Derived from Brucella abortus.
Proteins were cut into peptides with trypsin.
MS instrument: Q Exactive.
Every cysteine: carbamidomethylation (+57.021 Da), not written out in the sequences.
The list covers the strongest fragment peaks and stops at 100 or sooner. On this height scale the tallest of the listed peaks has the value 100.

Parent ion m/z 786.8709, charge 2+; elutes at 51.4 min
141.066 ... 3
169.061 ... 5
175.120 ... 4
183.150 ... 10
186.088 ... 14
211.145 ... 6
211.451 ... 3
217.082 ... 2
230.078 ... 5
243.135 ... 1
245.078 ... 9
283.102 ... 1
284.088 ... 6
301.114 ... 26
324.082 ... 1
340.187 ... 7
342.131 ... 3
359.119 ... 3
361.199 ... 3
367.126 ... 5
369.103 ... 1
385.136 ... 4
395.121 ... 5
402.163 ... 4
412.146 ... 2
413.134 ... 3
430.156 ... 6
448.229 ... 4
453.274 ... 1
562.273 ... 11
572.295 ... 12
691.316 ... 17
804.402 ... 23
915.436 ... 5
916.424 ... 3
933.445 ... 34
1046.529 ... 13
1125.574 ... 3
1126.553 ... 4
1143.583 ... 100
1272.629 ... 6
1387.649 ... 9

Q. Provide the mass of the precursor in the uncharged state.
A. 1571.727 Da, the result of (m/z minus 1.00728) times 2.

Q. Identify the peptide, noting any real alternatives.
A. {"ANDEPIEIENSWR": "99%"}

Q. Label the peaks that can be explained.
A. 175.12 = y1 +R, 361.20 = y2 +W, 448.23 = y3 +S, 562.27 = y4 +N, 691.32 = y5 +E, 804.40 = y6 +I, 933.45 = y7 +E, 1046.53 = y8 +I, 1143.58 = y9 +P, 572.30 = y9++, 1272.63 = y10 +E, 1387.65 = y11 +D, 186.09 = b2 +AN, 301.11 = b3 +D, 430.16 = b4 +E, 915.44 = y7-H2O, 916.42 = y7-NH3, 1125.57 = y9-H2O, 1126.55 = y9-NH3, 169.06 = b2-NH3, 283.10 = b3-H2O, 284.09 = b3-NH3, 412.15 = b4-H2O, 413.13 = b4-NH3, 402.16 = a4, 183.15 = internal-PI-CO, 211.15 = internal-PI, 217.08 = internal-DE-CO, 230.08 = internal-ND, 243.14 = internal-IE, 245.08 = internal-DE, 340.19 = internal-EPI, 342.13 = internal-DEP, 359.12 = internal-NDE, 453.27 = internal-PIEI

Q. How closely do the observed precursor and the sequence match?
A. Compared with the calculated m/z (786.8681), the error amounts to +3.6 ppm.

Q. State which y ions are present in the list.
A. y1, y2, y3, y4, y5, y6, y7, y8, y9, y10 and y11.